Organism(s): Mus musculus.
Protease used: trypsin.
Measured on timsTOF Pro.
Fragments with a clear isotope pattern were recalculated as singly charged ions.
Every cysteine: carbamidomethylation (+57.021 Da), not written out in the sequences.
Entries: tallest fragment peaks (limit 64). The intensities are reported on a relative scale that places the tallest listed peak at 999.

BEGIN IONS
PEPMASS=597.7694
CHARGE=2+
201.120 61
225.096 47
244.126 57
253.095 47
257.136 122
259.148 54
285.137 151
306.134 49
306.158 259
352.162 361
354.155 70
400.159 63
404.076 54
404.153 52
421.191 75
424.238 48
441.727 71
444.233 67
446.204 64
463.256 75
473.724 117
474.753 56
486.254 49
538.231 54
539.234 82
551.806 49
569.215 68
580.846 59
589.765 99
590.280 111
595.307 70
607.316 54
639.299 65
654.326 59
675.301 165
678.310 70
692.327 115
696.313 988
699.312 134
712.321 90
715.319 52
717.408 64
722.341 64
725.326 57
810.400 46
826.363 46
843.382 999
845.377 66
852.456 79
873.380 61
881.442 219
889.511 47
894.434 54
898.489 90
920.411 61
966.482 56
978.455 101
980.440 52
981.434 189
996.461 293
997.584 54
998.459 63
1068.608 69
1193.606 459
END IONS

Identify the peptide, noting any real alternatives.
VDHFGFADMR
Confidence: secure, 99%
Runners-up: none

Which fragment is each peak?
253.095: int(DH), 285.137: int(HF), 306.158: y2, 352.162: b3, 400.159: int(DHF), 421.191: y3, 539.234: y9-18^2, 639.299: y5, 678.310: y6-18, 696.313: y6, 826.363: y7-17, 843.382: y7, 980.440: y8

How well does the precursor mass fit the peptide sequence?
Against the calculated m/z of 597.7717, the error is -3.8 ppm.

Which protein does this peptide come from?
Lysosomal Pro-X carboxypeptidase (Prcp, Q7TMR0), residues 55 to 64.

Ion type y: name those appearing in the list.
y2, y3, y5, y6, y7 and y8.